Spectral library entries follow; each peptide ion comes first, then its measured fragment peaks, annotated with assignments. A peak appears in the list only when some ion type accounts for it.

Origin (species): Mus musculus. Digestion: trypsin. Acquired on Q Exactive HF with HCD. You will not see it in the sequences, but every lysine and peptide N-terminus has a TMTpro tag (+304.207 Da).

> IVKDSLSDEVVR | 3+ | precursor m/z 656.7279
[158.093,9.4] "y1-NH3"
[175.119,70.0] "y1"
[257.161,12.2] "y2-NH3"
[274.188,5.5] "y2"
[305.215,23.1] "tag ion"
[373.256,27.9] "y3"
[390.304,16.8] "a1"
[418.299,38.8] "b1"
[484.288,5.8] "y4-H2O"
[502.300,98.6] "y4"
[517.368,19.6] "b2"
[532.853,24.7] "b4 2+"
[567.364,5.2] "b5-H2O 2+"
[576.369,12.7] "b5 2+"
[617.327,6.7] "y5"
[632.911,5.0] "b6 2+"
[704.360,11.9] "y6"
[726.405,8.0] "y10 2+"
[733.942,33.2] "b8 2+"
[775.941,17.5] "y11 2+"
[798.463,34.4] "b9 2+"
[817.444,7.5] "y7"
[847.997,4.7] "b10 2+"
[886.464,5.9] "y8-H2O"
[904.475,100.0] "y8"
[1019.503,17.6] "y9"
[1451.805,4.7] "y10"
[1550.874,5.3] "y11"
Certainty: almost certain

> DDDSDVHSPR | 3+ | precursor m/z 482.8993
[110.072,100.0] "imm(H)"
[112.088,4.9] "imm(R-NH3)"
[158.093,3.4] "y1-NH3"
[175.119,39.5] "y1"
[185.056,3.5] "internal DS-H2O"
[197.104,1.7] "internal HS-CO"
[203.067,4.4] "internal DS"
[209.141,3.8] "internal VH-CO"
[225.099,15.2] "internal HS"
[231.062,3.8] "internal DD"
[237.135,13.5] "internal VH"
[239.630,21.9] "y4-H2O 2+"
[248.635,57.4] "y4 2+"
[255.146,14.4] "y2-NH3"
[272.172,31.8] "y2"
[289.165,4.4] "y5-H2O 2+"
[298.170,10.9] "y5 2+"
[305.215,3.5] "tag ion"
[324.167,7.9] "internal VHS"
[341.194,4.4] "y3-H2O"
[342.177,7.3] "y3-NH3"
[352.163,2.7] "internal DVH"
[359.204,87.6] "y3"
[399.200,3.6] "y7 2+"
[420.242,12.8] "b1"
[439.195,4.0] "internal SDVH"
[478.253,14.7] "y4-H2O"
[479.238,3.7] "y4-NH3"
[496.264,79.1] "y4"
[535.270,33.9] "b2"
[595.333,31.5] "y5"
[650.298,46.6] "b3"
[709.337,3.4] "a4"
[710.361,12.0] "y6"
[719.320,12.3] "b4-H2O"
[737.330,11.7] "b4"
[780.373,3.9] "y7-NH3"
[797.392,9.7] "y7"
[834.347,4.6] "b5-H2O"
[852.358,87.2] "b5"
[912.419,5.9] "y8"
[923.432,3.3] "a6"
[951.426,7.7] "b6"
[1027.445,10.0] "y9"
Certainty: almost certain

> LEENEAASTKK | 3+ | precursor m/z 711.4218
[305.215,67.0] "tag ion"
[390.304,51.2] "a1"
[418.300,100.0] "b1"
[451.321,60.9] "y1"
[547.344,32.7] "b2"
[607.394,15.2] "y6 2+"
[676.386,30.2] "b3"
[790.431,26.1] "b4"
[841.464,13.1] "b10 2+"
[883.620,11.6] "y2"
[919.475,27.5] "b5"
[984.667,10.9] "y3"
[990.511,23.9] "b6"
[1061.547,21.7] "b7"
[1071.706,17.0] "y4"
[1142.734,14.0] "y5"
Certainty: almost certain